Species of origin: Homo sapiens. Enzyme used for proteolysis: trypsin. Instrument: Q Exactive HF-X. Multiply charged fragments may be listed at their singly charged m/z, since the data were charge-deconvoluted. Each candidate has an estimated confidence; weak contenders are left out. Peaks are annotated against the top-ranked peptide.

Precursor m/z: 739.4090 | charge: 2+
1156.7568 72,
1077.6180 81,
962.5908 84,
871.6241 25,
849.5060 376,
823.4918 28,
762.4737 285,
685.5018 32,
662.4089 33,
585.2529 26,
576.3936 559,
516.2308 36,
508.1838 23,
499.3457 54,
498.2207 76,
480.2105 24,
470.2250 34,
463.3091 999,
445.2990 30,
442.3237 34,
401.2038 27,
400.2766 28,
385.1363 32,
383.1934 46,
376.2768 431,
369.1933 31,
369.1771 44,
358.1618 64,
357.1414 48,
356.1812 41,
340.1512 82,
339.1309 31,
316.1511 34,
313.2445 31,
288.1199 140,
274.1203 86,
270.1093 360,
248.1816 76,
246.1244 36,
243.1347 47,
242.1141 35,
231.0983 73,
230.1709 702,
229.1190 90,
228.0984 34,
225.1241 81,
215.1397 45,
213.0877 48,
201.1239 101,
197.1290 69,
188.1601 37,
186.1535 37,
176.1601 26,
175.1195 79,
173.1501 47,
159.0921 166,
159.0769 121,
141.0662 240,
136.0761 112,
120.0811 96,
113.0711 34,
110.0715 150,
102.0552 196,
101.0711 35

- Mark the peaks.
  m/z 102.06: Imm-E
m/z 141.07: b2-H2O
m/z 159.08: b2
m/z 159.09: Imm-W
m/z 201.12: internal-LS
m/z 213.09: internal-TE-H2O
m/z 215.14: internal-EL-CO
m/z 225.12: internal-EL-H2O
m/z 229.12: internal-LD
m/z 230.17: cleaved tag
m/z 231.10: internal-TE
m/z 243.13: internal-EL
m/z 246.12: internal-SW-CO
m/z 270.11: b3-H2O
m/z 274.12: internal-SW
m/z 288.12: b3
m/z 316.15: internal-DLS
m/z 340.15: internal-ELD-H2O
m/z 358.16: internal-ELD
m/z 376.28: y1
m/z 383.19: b4-H2O
m/z 401.20: b4
m/z 445.30: y2-H2O
m/z 463.31: y2
m/z 498.22: b5-H2O
m/z 516.23: b5
m/z 576.39: y3
m/z 762.47: y4
m/z 849.51: y5
m/z 962.59: y6
m/z 1077.62: y7

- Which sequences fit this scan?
  - GTELDLSWISK(+229.16): 0.99

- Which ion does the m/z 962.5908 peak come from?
  The annotation at m/z 962.5908 is y6, which stands for the last 6 residues (LSWISK), charge 1+.